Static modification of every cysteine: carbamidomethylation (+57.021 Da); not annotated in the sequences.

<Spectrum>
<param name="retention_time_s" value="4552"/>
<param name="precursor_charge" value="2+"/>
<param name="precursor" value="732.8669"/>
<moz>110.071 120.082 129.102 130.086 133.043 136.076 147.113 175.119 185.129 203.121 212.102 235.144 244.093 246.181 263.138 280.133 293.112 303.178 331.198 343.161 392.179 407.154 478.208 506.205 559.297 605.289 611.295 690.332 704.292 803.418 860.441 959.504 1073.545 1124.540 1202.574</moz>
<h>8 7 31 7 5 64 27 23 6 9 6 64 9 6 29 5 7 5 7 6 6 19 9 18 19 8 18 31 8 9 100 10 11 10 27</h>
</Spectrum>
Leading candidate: VYENVGLMQQQR
Reliability: very strong, 99%
Modified residues: none; Formula: C62H101N19O20S; Mass error: +0.1 ppm; Intensity explained: 71%; Bonds covered: 9 of 11; Source protein: Tyrosine-protein phosphatase non-receptor type 11 (Ptpn11, P35235); Protein positions: 579-590; Organism: Mus musculus; Residues whose order the peaks leave open: V1-Y2
Marked peaks:
  136.076 imm. Y
  175.119 y1
  235.144 a2
  244.093 int. EN
  263.138 b2
  293.112 int. YE
  303.178 y2
  343.161 int. ENV
  392.179 b3
  407.154 int. YEN
  559.297 y4
  605.289 b5
  690.332 y5
  803.418 y6
  860.441 y7
  959.504 y8
  1073.545 y9
  1202.574 y10

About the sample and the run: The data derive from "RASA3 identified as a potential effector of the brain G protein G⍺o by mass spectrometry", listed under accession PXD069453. In terms of species, the sample is from Mus musculus. The digesting enzyme was trypsin. Acquisition instrument: Q Exactive Plus.